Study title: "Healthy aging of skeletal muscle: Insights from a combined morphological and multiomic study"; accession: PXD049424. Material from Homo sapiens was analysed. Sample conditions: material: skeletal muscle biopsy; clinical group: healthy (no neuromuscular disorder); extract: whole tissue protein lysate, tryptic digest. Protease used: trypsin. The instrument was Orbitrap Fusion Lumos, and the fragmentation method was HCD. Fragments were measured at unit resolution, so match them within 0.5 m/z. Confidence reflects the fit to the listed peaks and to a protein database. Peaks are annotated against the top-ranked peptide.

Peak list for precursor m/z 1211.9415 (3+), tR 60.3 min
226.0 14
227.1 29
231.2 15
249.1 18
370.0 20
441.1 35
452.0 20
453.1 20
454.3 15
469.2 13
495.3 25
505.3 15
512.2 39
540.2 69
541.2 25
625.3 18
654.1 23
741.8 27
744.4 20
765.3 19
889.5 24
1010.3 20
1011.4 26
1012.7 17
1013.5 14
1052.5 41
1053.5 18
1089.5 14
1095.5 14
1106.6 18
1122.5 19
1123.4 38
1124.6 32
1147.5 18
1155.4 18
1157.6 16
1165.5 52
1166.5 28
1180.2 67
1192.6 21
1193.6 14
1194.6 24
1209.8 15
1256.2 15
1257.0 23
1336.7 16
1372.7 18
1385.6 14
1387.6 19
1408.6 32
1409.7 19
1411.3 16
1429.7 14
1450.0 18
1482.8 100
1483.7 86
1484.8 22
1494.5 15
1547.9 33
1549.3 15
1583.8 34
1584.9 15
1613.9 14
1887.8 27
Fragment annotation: 441.1 [b5] | 512.2 [a6] | 540.2 [b6] | 541.2 [b6 M+1] | 741.8 [y13++] | 765.3 [b8] | 889.5 [y8] | 1010.3 [b11] | 1052.5 [y9] | 1053.5 [y9 M+1] | 1095.5 [a12] | 1106.6 [b12-NH3] | 1123.4 [b12] | 1124.6 [b12 M+1] | 1147.5 [y10-H2O] | 1165.5 [y10] | 1166.5 [y10 M+1] | 1192.6 [b13-H2O] | 1193.6 [b13-H2O M+1] | 1256.2 [y23++] | 1385.6 [y12] | 1408.6 [b15] | 1409.7 [b15 M+1] | 1482.8 [y13] | 1483.7 [y13 M+1] | 1547.9 [y29++] | 1583.8 [y14] | 1584.9 [y14 M+1]
ID: APSANVPQSSAISPTPEISSETPGYIYSSNFHAVK
Assignment confidence: strong
PTMs: none | Calculated monoisotopic mass: 3632.7635 Da | Cleavages seen: 12 of 34 | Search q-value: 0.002 | Neutral mass: 3632.803 Da | Order not shown by the fragments: A1-N5, P7-Q8, S9-A11, S13-T15, P16-E21, G24-Y25, S28-K35